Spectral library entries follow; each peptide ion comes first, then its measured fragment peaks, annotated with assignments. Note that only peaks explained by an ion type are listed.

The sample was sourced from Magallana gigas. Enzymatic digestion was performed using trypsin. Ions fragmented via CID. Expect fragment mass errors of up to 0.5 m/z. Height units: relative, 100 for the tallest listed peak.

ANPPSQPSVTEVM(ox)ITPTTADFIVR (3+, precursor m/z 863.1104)
510.50 29 y9++
595.29 43 b6
649.39 15 y5
691.17 18 y12++
692.38 20 b7
720.54 16 y6
734.31 26 b14++
740.67 9 y13++
776.09 23 b15-H2O++
785.14 97 b15++
821.54 9 y7
846.54 29 y15-H2O++
878.43 24 b9
879.46 9 b9 isotope
979.35 9 b10
997.31 65 y18++
1019.54 100 y9
1020.62 47 y9 isotope
1120.64 36 y10
1121.74 13 y10 isotope
1157.75 33 b22++
1207.32 30 b23++
1233.71 9 y11
ID confidence: very high

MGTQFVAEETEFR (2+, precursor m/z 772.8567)
322.24 14 y2
400.18 4 b4-H2O
418.20 3 b4
451.33 11 y3
547.34 8 b5-H2O
552.35 19 y4
565.23 7 b5
628.44 6 y10++
646.31 26 b6-H2O
664.38 16 b6
670.08 23 y11-H2O++
678.97 6 y11++
681.35 28 y5
717.41 11 b7-H2O
735.34 8 b7
763.92 59 prec-H2O++
810.41 39 y6
811.43 6 y6 isotope
846.39 7 b8-H2O
881.46 100 y7
882.49 12 y7 isotope
962.43 3 y8-H2O
980.49 54 y8
981.59 7 y8 isotope
993.33 6 b9
1094.37 5 b10
1127.55 36 y9
1128.64 7 y9 isotope
1205.41 9 b11-H2O
1223.43 9 b11
1255.60 3 y10
1370.62 3 b12
ID confidence: very high